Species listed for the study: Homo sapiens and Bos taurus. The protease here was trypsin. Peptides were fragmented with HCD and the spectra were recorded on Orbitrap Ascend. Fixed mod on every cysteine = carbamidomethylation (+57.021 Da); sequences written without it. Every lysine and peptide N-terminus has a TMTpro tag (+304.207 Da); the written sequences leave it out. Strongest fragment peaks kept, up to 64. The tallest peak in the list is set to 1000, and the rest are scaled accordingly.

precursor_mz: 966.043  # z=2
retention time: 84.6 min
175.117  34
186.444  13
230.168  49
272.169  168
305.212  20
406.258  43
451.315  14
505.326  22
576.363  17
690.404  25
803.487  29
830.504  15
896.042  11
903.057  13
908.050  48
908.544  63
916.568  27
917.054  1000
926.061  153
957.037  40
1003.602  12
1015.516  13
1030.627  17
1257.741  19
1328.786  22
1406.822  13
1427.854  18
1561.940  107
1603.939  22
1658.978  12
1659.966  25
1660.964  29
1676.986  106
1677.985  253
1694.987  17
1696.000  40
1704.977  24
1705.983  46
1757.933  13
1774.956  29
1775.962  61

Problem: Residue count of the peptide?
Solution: Its length is 12 residues.

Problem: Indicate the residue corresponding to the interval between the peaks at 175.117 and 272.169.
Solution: A residue mass of 97.053, that of proline (P), matches the observed gap of 97.052.

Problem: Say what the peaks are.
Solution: 175.117 (y1), 272.169 (y2), 1015.516 (y6), 406.258 (b1), 505.326 (b2), 576.363 (b3), 690.404 (b4), 803.487 (b5), 916.568 (b6), 1003.602 (b7), 830.504 (y5-H3PO4), 1030.627 (y7-H3PO4), 1257.741 (y9-H3PO4), 1328.786 (y10-H3PO4), 1427.854 (y11-H3PO4), 1561.940 (b10-H3PO4), 917.054 (precursor-H3PO4++), 957.037 (precursor-H2O++), 305.212 (intact tag)

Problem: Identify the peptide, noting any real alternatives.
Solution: TVANLLSGKS[+79.9663]PR
Confidence: 99%

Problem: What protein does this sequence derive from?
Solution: Treacle protein (TCOF1, Q13428, Homo sapiens), residues 147 to 158.

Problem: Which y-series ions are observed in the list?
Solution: y1, y2 and y6.

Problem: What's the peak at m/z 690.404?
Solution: The ion b4 accounts for m/z 690.404: the first 4 residues (TVAN), charge 1+.

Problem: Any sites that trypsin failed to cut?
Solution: No cut occurred after K9, so the count is 1.